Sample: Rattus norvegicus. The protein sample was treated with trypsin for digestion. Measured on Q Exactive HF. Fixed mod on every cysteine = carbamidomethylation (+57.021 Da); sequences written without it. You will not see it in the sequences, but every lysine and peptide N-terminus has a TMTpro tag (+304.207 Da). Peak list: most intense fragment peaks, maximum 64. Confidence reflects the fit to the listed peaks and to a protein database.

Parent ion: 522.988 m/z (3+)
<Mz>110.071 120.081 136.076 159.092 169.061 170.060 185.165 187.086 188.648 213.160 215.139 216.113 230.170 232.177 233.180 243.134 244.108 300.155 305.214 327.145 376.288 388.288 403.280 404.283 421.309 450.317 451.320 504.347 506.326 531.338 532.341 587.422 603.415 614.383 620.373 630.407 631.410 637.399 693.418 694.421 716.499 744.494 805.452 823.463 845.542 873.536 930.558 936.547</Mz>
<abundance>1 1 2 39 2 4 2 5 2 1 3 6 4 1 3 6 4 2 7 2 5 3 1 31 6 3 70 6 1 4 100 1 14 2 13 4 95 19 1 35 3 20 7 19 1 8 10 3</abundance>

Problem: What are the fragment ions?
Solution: 159.092 [W immonium] | 185.165 [int VL-CO] | 213.160 [int VL] | 215.139 [int LE-CO] | 216.113 [int GW-CO] | 243.134 [int LE] | 244.108 [int GW] | 300.155 [int LEG] | 305.214 [tag ion] | 376.288 [a1] | 404.283 [b1] | 451.320 [y1] | 504.347 [a2] | 532.341 [b2] | 603.415 [a3] | 614.383 [b3-NH3] | 620.373 [y2-NH3] | 631.410 [b3] | 637.399 [y2] | 694.421 [y3] | 716.499 [a4] | 744.494 [b4] | 805.452 [y4-H2O] | 823.463 [y4] | 845.542 [a5] | 873.536 [b5] | 930.558 [b6] | 936.547 [y5]

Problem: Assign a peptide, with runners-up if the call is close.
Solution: VQVLEGWK
Match confidence: 99%

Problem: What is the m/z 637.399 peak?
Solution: That peak, m/z 637.399, is y2: the last 2 residues (WK), charge 1+.

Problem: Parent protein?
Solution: NAD(P)H dehydrogenase [quinone] 1 (Nqo1, P05982), residues 202 to 209.